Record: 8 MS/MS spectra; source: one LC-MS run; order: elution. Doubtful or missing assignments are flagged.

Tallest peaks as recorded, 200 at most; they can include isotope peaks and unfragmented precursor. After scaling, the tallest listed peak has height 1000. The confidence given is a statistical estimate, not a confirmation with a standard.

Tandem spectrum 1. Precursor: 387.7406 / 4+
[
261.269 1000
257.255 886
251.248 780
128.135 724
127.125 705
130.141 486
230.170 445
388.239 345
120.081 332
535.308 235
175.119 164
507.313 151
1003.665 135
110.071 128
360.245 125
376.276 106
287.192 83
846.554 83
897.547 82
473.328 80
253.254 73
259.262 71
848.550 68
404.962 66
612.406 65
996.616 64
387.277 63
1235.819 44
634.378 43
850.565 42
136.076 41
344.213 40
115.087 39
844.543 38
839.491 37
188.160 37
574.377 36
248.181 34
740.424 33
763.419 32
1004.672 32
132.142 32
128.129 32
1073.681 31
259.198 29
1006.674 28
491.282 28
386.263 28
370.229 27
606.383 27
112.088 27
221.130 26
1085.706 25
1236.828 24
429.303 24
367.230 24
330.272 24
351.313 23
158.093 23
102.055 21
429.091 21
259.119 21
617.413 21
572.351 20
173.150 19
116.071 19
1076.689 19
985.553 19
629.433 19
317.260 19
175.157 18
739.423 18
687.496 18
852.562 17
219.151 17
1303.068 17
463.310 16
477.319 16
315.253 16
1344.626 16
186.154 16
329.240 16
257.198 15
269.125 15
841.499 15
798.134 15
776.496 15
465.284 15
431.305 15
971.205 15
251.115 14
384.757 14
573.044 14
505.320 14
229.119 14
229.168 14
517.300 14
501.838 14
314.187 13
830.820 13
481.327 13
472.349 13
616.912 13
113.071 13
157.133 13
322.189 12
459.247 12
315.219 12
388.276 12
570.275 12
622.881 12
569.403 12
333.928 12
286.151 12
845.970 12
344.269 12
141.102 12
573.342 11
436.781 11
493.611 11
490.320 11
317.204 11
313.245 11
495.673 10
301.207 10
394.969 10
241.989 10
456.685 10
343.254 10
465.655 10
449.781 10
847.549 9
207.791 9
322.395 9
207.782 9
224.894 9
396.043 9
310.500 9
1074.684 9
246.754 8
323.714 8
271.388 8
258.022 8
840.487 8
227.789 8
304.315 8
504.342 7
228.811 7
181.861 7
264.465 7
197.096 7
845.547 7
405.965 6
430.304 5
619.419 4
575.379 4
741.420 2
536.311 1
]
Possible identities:
#1 (+229.16)-GTFVERPK(+229.16)R, good
Modifications: a TMT 6/10/11-plex tag on the N-terminus and a TMT 6/10/11-plex tag on K8 | Monoisotopic mass: 1546.9349 Da | Intensity explained: 41% | Backbone bonds with an ion: 6 of 8 | Order not fixed by the main ion series: T2-F3, P7-K8
Fragment annotation: y1 175.12; y3 629.43; y3++ 315.22; b1 287.19; b3 535.31; b4 634.38; b5 763.42; y1-NH3 158.09; y3-NH3 612.41; y4-NH3++ 384.76; y5-NH3 897.55; y6-NH3 996.62; y7-NH3++ 572.35; b2-H2O 370.23; b3-H2O 517.30; a1 259.20; a2 360.25; a3 507.31; a4 606.38; immonium E 102.06; immonium R-NH3 112.09; immonium F 120.08; whole tag 230.17; tag reporter 127.13; tag reporter 128.13; tag reporter 128.14; tag reporter 130.14; b3 isotope 536.31

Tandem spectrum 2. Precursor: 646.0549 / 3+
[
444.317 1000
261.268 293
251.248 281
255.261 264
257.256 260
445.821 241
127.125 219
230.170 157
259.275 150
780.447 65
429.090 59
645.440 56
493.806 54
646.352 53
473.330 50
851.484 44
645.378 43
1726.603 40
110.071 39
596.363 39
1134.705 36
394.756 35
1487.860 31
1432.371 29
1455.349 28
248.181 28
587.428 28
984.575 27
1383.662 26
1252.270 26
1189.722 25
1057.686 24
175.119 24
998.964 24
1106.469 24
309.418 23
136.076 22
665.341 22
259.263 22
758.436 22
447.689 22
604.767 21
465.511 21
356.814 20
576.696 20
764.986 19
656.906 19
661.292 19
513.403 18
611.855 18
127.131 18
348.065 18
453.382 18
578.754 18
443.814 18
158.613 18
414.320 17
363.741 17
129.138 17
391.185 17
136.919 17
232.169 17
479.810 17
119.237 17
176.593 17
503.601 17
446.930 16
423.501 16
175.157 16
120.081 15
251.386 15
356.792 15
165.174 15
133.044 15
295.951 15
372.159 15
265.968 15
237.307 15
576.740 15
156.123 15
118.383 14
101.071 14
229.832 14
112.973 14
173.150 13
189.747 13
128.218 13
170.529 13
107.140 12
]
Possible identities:
#1 (+229.16)-K(+229.16)SNPTVAPSYGK(+229.16), fair
Fragment annotation: y3 596.36; y5 780.45; y6 851.48; b1 587.43; b3++ 394.76; b5++ 493.81; immonium Y 136.08; whole tag 230.17; tag reporter 127.13; tag reporter 127.13; tag reporter 129.14

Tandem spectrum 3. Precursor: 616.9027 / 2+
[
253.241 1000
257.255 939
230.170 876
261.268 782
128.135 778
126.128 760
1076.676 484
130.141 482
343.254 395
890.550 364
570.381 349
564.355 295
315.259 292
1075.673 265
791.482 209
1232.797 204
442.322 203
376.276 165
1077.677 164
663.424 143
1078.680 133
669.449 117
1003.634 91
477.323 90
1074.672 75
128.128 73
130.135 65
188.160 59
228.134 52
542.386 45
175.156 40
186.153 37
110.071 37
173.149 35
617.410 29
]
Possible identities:
#1 (+229.16)-IVQVSTK(+229.16), firm
Modifications: a TMT 6/10/11-plex tag on the N-terminus and a TMT 6/10/11-plex tag on K7 | Monoisotopic mass: 1231.7906 Da | Intensity explained: 58% | Backbone bonds with an ion: 6 of 6 | Order not fixed by the main ion series: none
Fragment annotation: y1 376.28; y2 477.32; y3 564.36; y4 663.42; y5 791.48; y6 890.55; b1 343.25; b2 442.32; b3 570.38; b4 669.45; a1 315.26; a3 542.39; precursor 1232.80; whole tag 230.17; tag reporter 126.13; tag reporter 128.13; tag reporter 128.14; tag reporter 130.14; tag reporter 130.14

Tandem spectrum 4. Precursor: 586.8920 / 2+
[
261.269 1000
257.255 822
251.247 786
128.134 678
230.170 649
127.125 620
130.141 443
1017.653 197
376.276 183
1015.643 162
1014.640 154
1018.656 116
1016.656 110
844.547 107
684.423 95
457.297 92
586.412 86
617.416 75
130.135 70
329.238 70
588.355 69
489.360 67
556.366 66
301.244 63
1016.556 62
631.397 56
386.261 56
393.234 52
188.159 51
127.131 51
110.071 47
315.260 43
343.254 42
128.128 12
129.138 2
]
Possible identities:
#1 (+229.16)-VGAVQLK(+229.16), good
Modifications: a TMT 6/10/11-plex tag on the N-terminus and a TMT 6/10/11-plex tag on K7 | Monoisotopic mass: 1171.7694 Da | Intensity explained: 47% | Backbone bonds with an ion: 6 of 6 | Order not fixed by the main ion series: none
Fragment annotation: y1 376.28; y2 489.36; y3 617.42; y6 844.55; b1 329.24; b2 386.26; b3 457.30; b4 556.37; b5 684.42; a1 301.24; whole tag 230.17; tag reporter 127.13; tag reporter 127.13; tag reporter 128.13; tag reporter 128.13; tag reporter 129.14; tag reporter 130.14; tag reporter 130.14

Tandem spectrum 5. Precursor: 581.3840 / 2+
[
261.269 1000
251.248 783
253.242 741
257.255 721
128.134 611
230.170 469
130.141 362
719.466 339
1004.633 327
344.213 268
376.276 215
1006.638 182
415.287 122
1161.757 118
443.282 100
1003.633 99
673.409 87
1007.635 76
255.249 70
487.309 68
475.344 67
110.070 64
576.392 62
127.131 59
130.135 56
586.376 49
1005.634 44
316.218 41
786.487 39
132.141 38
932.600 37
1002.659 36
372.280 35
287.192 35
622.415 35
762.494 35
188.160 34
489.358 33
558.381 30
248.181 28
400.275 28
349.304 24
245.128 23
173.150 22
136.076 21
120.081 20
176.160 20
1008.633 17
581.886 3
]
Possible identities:
#1 (+229.16)-GLSVSIK(+229.16), fair
#2 (+229.16)-GLSVSLK(+229.16), speculative
Leucine and isoleucine cannot be told apart here.
Fragment annotation under the best match: y1 376.28; y2 489.36; y3 576.39; y5 762.49; b1 287.19; b2 400.28; b3 487.31; b4 586.38; b5 673.41; b6 786.49; y3-H2O 558.38; a2 372.28; precursor 1161.76; whole tag 230.17; tag reporter 127.13; tag reporter 128.13; tag reporter 130.14; tag reporter 130.14

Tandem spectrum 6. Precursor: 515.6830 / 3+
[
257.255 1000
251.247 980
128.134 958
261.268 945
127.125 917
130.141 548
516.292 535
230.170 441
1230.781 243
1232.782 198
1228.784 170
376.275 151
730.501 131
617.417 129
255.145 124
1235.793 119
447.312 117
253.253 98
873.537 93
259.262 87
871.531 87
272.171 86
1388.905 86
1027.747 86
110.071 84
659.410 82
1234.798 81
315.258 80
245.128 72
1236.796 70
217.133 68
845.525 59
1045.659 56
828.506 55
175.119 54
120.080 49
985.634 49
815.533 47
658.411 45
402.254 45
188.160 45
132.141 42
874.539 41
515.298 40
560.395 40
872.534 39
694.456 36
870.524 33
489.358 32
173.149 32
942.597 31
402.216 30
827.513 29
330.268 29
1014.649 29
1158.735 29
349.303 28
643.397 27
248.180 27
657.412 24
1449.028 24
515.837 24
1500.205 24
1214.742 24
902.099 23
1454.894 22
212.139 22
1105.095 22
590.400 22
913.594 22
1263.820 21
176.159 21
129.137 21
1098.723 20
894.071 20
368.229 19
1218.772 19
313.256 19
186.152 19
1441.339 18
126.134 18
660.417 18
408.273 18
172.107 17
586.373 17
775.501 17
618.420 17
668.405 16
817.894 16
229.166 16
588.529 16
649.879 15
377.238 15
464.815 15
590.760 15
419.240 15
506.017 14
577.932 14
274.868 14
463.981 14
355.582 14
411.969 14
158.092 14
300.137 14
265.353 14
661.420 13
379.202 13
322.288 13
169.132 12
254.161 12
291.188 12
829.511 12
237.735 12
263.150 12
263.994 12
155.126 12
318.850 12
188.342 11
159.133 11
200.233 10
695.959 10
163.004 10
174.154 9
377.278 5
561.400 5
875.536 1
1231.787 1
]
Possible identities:
#1 (+229.16)-IK(+229.16)DIQIK(+229.16), fair
Fragment annotation: y1 376.28; y2 489.36; y3 617.42; y4 730.50; y5 845.53; b3 815.53; b3++ 408.27; b4++ 464.82; y5-H2O 827.51; y5-NH3 828.51; a1 315.26; whole tag 230.17; tag reporter 126.13; tag reporter 127.13; tag reporter 128.13; tag reporter 129.14; tag reporter 130.14; y1 isotope 377.28; y3 isotope 618.42; y5-NH3 isotope 829.51

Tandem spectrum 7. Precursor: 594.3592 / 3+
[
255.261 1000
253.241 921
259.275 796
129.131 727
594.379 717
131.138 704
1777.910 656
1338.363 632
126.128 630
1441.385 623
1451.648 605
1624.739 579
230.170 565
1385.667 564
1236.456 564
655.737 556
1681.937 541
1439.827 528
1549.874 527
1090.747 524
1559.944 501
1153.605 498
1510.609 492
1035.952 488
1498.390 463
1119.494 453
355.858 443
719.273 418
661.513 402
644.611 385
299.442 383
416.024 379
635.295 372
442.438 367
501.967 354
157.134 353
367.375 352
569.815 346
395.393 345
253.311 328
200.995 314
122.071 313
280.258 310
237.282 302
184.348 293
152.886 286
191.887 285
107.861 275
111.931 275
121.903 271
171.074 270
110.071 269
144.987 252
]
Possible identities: none found

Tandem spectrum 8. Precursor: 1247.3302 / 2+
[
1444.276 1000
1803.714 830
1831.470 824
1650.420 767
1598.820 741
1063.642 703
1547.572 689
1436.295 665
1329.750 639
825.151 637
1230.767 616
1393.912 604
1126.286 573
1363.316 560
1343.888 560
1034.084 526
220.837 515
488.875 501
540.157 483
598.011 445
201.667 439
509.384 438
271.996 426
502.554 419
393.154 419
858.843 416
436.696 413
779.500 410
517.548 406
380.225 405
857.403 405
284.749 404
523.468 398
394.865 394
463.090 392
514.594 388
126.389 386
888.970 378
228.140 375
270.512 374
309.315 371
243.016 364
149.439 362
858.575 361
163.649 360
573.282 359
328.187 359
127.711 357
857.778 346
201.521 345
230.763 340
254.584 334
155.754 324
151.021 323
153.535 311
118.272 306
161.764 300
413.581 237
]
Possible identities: no peptide assigned

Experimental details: Species sampled: Mytilus galloprovincialis. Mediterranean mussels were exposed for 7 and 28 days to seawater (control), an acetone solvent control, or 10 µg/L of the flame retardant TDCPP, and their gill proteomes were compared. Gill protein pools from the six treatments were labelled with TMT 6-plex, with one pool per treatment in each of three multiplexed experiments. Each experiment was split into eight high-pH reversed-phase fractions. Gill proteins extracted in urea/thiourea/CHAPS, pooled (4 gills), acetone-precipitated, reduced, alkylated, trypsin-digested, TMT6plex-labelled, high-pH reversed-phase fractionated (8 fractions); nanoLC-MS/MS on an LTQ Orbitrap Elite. Experimental condition: run type: fraction series; material: gills; mixed conditions: control, solvent control (acetone) and TDCPP 10 µg/L at 7 and 28 days; extract: high pH reversed-phase peptide fraction; fraction: fraction 7. Proteins were digested with trypsin. Tandem mass spectra were obtained on LTQ Orbitrap Elite.